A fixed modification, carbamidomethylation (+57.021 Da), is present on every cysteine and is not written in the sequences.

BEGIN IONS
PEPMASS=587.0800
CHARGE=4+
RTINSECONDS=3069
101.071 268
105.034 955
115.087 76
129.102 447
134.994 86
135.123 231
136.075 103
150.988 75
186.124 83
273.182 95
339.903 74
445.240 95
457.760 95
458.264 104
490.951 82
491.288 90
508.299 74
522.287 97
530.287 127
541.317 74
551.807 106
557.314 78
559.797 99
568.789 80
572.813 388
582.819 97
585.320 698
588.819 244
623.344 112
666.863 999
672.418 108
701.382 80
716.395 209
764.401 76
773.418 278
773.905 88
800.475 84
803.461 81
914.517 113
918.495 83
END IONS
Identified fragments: 803.46 [y7] | 918.50 [y8] | 623.34 [y11++] | 666.86 [y12++] | 716.40 [y13++] | 773.42 [y14++] | 672.42 [b6] | 800.48 [b7] | 914.52 [b8] | 457.76 [b8++] | 129.10 [y1-H2O] | 764.40 [y14-H2O++] | 582.82 [precursor-NH3++++] | 101.07 [immonium Q] | 458.26 [b8++ 13C]
Best match: IGRFVVQNVSAQKDGEKSRVK
Posterior probability: 90%
Molecular formula: C101H173N33O31
Error: -2.8 ppm
Source protein: Heat shock protein 105 kDa (HSPH1, Q92598)
Location: 459-479
Taxon: Homo sapiens
Neutral mass: 2344.291 Da

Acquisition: Sample: Homo sapiens. Digestion: trypsin. Fragmentation method: HCD.